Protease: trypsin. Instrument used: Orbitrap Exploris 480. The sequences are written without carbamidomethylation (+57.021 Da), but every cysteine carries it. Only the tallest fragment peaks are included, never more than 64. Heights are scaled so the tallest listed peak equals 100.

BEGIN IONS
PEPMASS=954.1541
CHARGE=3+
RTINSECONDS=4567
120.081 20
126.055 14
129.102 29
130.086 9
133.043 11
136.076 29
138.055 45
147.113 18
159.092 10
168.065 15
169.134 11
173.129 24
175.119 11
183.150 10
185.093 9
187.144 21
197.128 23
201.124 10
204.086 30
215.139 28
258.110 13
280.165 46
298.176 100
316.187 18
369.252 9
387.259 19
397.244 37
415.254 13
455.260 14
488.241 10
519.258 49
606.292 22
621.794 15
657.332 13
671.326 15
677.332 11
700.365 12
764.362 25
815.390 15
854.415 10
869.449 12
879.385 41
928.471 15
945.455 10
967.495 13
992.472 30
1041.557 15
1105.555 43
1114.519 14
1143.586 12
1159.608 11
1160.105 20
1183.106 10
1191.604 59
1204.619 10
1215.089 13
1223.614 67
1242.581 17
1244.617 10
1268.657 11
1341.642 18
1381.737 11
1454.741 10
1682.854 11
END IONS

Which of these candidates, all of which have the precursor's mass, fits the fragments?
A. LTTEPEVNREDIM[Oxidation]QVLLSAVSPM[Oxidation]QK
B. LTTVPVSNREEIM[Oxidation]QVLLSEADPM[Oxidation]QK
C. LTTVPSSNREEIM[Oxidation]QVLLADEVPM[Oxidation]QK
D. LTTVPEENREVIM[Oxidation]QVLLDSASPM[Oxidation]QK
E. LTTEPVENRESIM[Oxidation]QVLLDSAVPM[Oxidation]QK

Candidate D: LTTVPEENREVIM[Oxidation]QVLLDSASPM[Oxidation]QK.

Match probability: 0.99
Assignments:
| m/z | ion |
|---|---|
| 129.102 | y1-H2O |
| 130.086 | y1-NH3 |
| 147.113 | y1 |
| 173.129 | internal-TV-CO |
| 185.093 | internal-SP |
| 187.144 | a2 |
| 197.128 | b2-H2O |
| 201.124 | internal-TV |
| 215.139 | b2 |
| 298.176 | b3-H2O |
| 316.187 | b3 |
| 387.259 | a4 |
| 397.244 | b4-H2O |
| 415.254 | b4 |
| 455.260 | y4-CH4SO |
| 519.258 | y4 |
| 606.292 | y5 |
| 677.332 | y6 |
| 700.365 | y7-CH4SO |
| 764.362 | y7 |
| 815.390 | y8-CH4SO |
| 869.449 | b15-H2O 2+ |
| 879.385 | y8 |
| 928.471 | y9-CH4SO |
| 992.472 | y9 |
| 1041.557 | y10-CH4SO |
| 1105.555 | y10 |
| 1191.604 | y21-CH4SO 2+ |
| 1204.619 | y11 |
| 1215.089 | y21-NH3 2+ |
| 1223.614 | y21 2+ |
| 1268.657 | b11 |
| 1381.737 | b12 |